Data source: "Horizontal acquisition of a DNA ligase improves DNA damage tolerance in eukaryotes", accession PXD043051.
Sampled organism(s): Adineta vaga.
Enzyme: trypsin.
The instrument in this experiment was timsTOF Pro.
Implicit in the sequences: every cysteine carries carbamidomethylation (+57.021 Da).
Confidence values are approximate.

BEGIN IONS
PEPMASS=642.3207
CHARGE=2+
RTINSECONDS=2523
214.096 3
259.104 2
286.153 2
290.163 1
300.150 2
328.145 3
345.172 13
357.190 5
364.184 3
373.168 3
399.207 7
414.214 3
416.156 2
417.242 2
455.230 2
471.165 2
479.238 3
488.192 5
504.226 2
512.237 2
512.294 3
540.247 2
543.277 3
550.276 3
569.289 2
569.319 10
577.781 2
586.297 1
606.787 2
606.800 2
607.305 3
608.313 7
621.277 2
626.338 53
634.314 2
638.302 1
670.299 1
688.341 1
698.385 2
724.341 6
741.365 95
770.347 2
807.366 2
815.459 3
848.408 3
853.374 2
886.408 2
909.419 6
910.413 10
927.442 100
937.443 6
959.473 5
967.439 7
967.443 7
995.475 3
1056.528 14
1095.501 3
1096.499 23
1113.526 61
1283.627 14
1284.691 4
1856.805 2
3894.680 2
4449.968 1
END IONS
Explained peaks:
| m/z | ion |
|---|---|
| 286.153 | VW internal |
| 345.172 | WW-CO internal |
| 357.190 | b3 |
| 373.168 | WW internal |
| 399.207 | y3 |
| 416.156 | WDGG internal |
| 488.192 | WWD internal |
| 512.294 | y4 |
| 543.277 | b4 |
| 569.319 | y5 |
| 606.800 | y10 2+ |
| 607.305 | y10 2+ M+1 |
| 626.338 | y6 |
| 724.341 | y7-NH3 |
| 741.365 | y7 |
| 910.413 | y8-NH3 |
| 927.442 | y8 |
| 1095.501 | y9-H2O |
| 1096.499 | y9-NH3 |
| 1113.526 | y9 |
| 1283.627 | precursor |
Peptide: AVWWDGGIHSR (very strong)
PTMs: none | Molecular formula: C59H82N18O15 | Precursor error: +4.8 ppm | Share of listed intensity explained: 77% | Bond coverage: 8 of 10 | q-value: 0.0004 | Residues whose order the peaks leave open: H9-R11